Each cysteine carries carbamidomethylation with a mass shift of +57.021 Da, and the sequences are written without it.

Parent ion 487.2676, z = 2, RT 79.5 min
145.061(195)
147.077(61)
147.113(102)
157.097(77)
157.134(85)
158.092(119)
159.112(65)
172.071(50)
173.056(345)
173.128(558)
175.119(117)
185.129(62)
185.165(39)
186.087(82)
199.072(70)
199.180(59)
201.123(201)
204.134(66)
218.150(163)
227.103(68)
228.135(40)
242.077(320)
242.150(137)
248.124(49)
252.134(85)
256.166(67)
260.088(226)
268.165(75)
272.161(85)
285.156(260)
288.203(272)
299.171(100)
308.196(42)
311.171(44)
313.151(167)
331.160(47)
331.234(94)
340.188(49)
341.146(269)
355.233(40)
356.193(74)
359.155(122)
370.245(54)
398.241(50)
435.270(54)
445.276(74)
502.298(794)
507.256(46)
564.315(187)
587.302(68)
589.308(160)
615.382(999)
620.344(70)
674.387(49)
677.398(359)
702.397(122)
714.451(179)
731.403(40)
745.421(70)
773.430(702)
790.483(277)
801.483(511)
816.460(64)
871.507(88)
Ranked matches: {"[+43.0058]-ESVLGNLAK": 0.99}
Chemical formula: C41H72N12O15
Precursor error: -3.5 ppm
Intensity explained: 53%
Cleavages seen: 8 of 8
Protein's organism: Homo sapiens
Precursor neutral mass: 972.521 Da
Residues the ladder does not order: none
What each peak is: 145.061 a1+, 147.113 y1+, 157.134 internal-LA-CO, 172.071 internal-GN, 173.056 b1+, 185.129 internal-LA, 201.123 y2-NH3+, 218.150 y2+, 228.135 internal-NL, 242.077 b2-H2O+, 260.088 b2+, 285.156 internal-LGN, 299.171 internal-NLA, 308.196 y6++, 331.160 a3+, 331.234 y3+, 341.146 b3-H2O+, 356.193 internal-GNLA, 359.155 b3+, 398.241 internal-LGNL, 445.276 y4+, 502.298 y5+, 615.382 y6+, 714.451 y7+, 801.483 y8+

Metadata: This one is from Homo sapiens. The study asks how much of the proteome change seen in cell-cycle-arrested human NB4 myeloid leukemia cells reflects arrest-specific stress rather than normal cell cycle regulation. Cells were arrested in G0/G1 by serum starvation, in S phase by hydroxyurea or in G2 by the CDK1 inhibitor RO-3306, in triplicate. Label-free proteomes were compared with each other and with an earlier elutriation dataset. Peptides were generated by digestion with trypsin. Fragmentation was done with HCD.